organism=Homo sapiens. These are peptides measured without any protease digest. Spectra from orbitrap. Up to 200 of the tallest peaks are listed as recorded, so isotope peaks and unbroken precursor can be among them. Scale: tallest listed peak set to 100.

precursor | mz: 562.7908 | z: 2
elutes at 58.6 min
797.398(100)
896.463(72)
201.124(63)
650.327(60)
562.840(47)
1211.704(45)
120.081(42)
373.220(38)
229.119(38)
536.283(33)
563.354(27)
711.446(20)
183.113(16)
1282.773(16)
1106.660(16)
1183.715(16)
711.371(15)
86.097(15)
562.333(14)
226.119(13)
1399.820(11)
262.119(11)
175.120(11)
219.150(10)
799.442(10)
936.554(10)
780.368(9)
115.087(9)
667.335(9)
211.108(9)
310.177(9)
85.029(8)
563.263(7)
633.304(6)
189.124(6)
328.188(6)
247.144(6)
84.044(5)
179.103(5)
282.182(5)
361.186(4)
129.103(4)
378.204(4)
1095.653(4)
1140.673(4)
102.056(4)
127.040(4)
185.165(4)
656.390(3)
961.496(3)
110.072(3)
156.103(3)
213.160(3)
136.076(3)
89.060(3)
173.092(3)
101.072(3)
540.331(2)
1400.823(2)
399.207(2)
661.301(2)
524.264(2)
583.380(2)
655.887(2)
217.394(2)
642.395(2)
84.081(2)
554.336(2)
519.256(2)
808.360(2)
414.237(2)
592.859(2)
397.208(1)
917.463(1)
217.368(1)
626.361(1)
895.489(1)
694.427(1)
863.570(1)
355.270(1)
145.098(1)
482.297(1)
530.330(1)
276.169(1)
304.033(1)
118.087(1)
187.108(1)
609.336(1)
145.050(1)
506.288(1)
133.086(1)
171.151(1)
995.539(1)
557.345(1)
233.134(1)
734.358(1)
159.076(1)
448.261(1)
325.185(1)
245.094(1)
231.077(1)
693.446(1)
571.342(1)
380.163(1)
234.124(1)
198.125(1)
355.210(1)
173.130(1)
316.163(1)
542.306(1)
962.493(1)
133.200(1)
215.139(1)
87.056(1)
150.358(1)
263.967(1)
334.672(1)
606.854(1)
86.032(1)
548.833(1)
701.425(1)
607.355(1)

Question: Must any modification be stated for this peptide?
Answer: No, none to report.

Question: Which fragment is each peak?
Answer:
84.044 imm E-18
87.056 imm N
102.056 a1
120.081 imm F
136.076 imm Y
175.120 y1
201.124 a2
211.108 b2-18
219.150 int(VF-28)
229.119 b2
234.124 int(FN-28)
247.144 int(VF)
262.119 int(FN)
276.169 y2
310.177 b3-18
328.188 b3
355.210 y3-18
361.186 int(VFN)
373.220 y3
399.207 y6^2
519.256 y4-17
536.283 y4
633.304 y5-17
650.327 y5
734.358 b6-18
780.368 y6-17
797.398 y6
896.463 y7
995.539 y8

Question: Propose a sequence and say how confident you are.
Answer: EVVFNYPTR
P(correct): 99%

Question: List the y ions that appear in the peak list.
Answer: y1, y2, y3, y4, y5, y6, y7 and y8.

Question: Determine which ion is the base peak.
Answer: Peak at m/z 797.398, assigned y6: the last 6 residues (FNYPTR), charge 1+.

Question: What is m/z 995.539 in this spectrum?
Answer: m/z 995.539 is identified as y8, representing the last 8 residues (VVFNYPTR), charge 1+.